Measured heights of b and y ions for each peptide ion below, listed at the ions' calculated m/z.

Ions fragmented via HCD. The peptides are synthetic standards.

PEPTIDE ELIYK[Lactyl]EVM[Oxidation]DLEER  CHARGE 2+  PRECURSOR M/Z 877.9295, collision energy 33
* {175.119, 871} = y_1
* {243.134, 999} = b_2
* {304.162, 182} = y_2
* {356.218, 122} = b_3
* {433.204, 107} = y_3
* {546.288, 365} = y_4
* {661.315, 195} = y_5
* {808.351, 169} = y_6
* {907.419, 254} = y_7
* {1036.462, 769} = y_8
* {1236.578, 400} = y_9
* {1399.641, 318} = y_10

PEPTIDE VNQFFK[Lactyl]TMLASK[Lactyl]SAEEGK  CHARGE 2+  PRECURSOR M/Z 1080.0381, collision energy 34
* {147.113, 231} = y_1
* {204.134, 433} = y_2
* {214.119, 485} = b_2
* {333.177, 213} = y_3
* {342.177, 999} = b_3
* {462.219, 273} = y_4
* {489.246, 367} = b_4
* {533.257, 328} = y_5
* {591.305, 135} = b_9 2+
* {620.289, 876} = y_6
* {636.314, 83} = b_5
* {820.405, 325} = y_7
* {907.437, 740} = y_8
* {978.474, 808} = y_9
* {978.475, 808} = b_16 2+
* {1091.558, 613} = y_10
* {1222.598, 399} = y_11
* {1323.646, 930} = y_12
* {1523.762, 315} = y_13
* {1670.831, 281} = y_14
* {1817.899, 129} = y_15

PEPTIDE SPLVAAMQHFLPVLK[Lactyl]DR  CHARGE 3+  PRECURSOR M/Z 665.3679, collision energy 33
* {175.119, 207} = y_1
* {185.092, 299} = b_2
* {290.146, 29} = y_2
* {298.176, 368} = b_3
* {397.245, 97} = b_4
* {400.237, 38} = y_6 2+
* {468.242, 104} = b_9 2+
* {468.282, 45} = b_5
* {490.262, 66} = y_3
* {541.776, 17} = b_10 2+
* {598.843, 131} = y_9 2+
* {603.346, 106} = y_4
* {702.414, 52} = y_5
* {763.911, 110} = y_12 2+
* {799.467, 999} = y_6
* {848.964, 164} = y_14 2+
* {905.506, 96} = y_15 2+
* {912.551, 399} = y_7
* {935.477, 23} = b_9
* {1059.620, 382} = y_8
* {1196.679, 269} = y_9
* {1324.737, 58} = y_10

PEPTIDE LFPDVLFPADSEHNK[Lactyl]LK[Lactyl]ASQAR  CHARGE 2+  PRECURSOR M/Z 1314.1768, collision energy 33
* {175.119, 183} = y_1
* {261.160, 211} = b_2
* {461.247, 134} = y_4
* {532.284, 228} = y_5
* {572.308, 361} = b_5
* {685.392, 200} = b_6
* {732.400, 191} = y_6
* {845.484, 200} = y_7
* {898.450, 630} = y_15 2+
* {971.984, 386} = y_16 2+
* {1045.600, 109} = y_8
* {1078.061, 83} = y_18 2+
* {1135.574, 80} = y_19 2+
* {1159.643, 129} = y_9
* {1184.101, 186} = y_20 2+
* {1296.702, 136} = y_10
* {1425.745, 108} = y_11
* {1512.776, 231} = y_12
* {1627.803, 129} = y_13
* {1698.841, 100} = y_14
* {1795.893, 999} = y_15
* {1942.962, 226} = y_16

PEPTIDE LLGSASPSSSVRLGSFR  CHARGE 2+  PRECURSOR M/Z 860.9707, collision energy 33
* {175.119, 284} = y_1
* {227.175, 175} = b_2
* {284.197, 29} = b_3
* {322.187, 141} = y_2
* {371.229, 21} = b_4
* {442.266, 28} = b_5
* {529.298, 27} = b_6
* {626.351, 216} = b_7
* {713.383, 35} = b_8
* {1008.559, 755} = y_9
* {1095.591, 999} = y_10

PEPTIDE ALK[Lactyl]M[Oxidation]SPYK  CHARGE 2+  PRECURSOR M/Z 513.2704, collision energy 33
* {147.113, 500} = y_1
* {185.128, 214} = b_2
* {310.176, 103} = y_2
* {385.245, 279} = b_3
* {407.229, 411} = y_3
* {421.210, 148} = y_6 2+
* {477.752, 264} = y_7 2+
* {494.261, 397} = y_4
* {532.280, 13} = b_4
* {619.312, 24} = b_5
* {641.296, 560} = y_5
* {841.412, 999} = y_6
* {954.496, 84} = y_7

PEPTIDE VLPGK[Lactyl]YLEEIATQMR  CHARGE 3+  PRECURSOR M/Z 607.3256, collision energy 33
* {175.119, 173} = y_1
* {213.160, 151} = b_2
* {268.136, 27} = y_4 2+
* {284.179, 9} = b_5 2+
* {306.159, 105} = y_2
* {360.197, 19} = y_6 2+
* {434.218, 154} = y_3
* {535.266, 491} = y_4
* {567.350, 82} = b_5
* {606.303, 999} = y_5
* {719.387, 442} = y_6
* {730.413, 123} = b_6
* {804.409, 74} = y_13 2+
* {843.497, 39} = b_7
* {848.429, 263} = y_7
* {972.540, 44} = b_8
* {977.472, 205} = y_8
* {1090.556, 142} = y_9
* {1101.583, 81} = b_9
* {1253.620, 112} = y_10
* {1453.736, 17} = y_11
* {1510.757, 40} = y_12